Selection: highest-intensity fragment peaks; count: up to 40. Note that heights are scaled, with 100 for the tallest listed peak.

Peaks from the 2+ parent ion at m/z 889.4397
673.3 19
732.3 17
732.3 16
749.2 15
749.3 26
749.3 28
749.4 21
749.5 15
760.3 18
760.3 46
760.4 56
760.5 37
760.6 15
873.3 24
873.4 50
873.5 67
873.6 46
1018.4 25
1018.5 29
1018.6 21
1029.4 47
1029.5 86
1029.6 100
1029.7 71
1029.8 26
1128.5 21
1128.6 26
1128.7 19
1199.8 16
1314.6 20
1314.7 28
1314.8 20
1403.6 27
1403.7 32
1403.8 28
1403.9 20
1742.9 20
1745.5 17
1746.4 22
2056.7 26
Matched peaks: 673.3: y6+; 760.4: y7+ +S; 873.5: y8+ +I; 1029.6: y10+ +GV; 1128.6: y11+ +V; 1199.8: y12+ +A; 1314.7: y13+ +D; 749.3: b7+; 1018.5: b10+ +GVI; 1403.7: b14+; 732.3: b7-NH3+
Interpretation: NDAYDAVGVISQAVNNK
Certainty: 99%
Modified residues: none
Mass error: +0.3 ppm
Bond coverage: 8 of 16
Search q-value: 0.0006
Protein: Cell division protein FtsZ (ftsZ, A0AAE2EJT1)
Measured neutral mass: 1776.865 Da
Specificity: one end was not made by the enzyme
Stretches of unproven order: N1-Y4, G8-V9, Q12-V14, N15-K17

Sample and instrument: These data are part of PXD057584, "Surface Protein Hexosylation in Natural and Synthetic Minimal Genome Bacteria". The study covers Mycoplasmoides genitalium G37 and Mycoplasma mycoides subsp. capri str. GM12. The study tests whether the surface protein hexosylation system, which uses hexoses cleaved from exogenous oligosaccharides, is conserved in minimal-genome mycoplasmas, including the synthetic minimal bacterium JCVI-Syn3A. Membrane-enriched proteins were digested and analysed by LC-MS/MS to find hexosylated peptides and sites. Sample details: strain: JCVI-Syn3A; material: membrane-enriched cell fraction; genotype: synthetic minimal genome; medium: SP4 medium with 3 mg/mL maltose; time: stationary phase; extract: trypsin/Lys-C digest, C18 cleanup. Digestion was done with trypsin. The instrument was LTQ Orbitrap Velos Pro. Expect fragment mass errors of up to 0.5 m/z.